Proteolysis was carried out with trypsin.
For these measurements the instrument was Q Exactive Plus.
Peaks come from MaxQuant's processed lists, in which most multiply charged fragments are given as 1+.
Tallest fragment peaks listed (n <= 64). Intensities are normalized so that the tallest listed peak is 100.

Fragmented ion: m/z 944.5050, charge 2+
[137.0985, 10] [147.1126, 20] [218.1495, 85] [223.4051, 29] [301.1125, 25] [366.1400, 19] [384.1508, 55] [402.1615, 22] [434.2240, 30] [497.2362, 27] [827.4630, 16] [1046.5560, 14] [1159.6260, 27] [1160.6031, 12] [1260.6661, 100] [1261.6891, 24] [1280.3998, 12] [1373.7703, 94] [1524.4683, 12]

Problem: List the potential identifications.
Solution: {"EGNTLLTLNQEKITDAK": "firm"}

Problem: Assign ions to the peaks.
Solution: y11 at 1260.6661; y12 at 1373.7703; y2 at 218.1495; b4-18 at 384.1508; y4 at 434.2240; b5-18 at 497.2362; y10 at 1159.6260; b3 at 301.1125; b4 at 402.1615; y1 at 147.1126; y9 at 1046.5560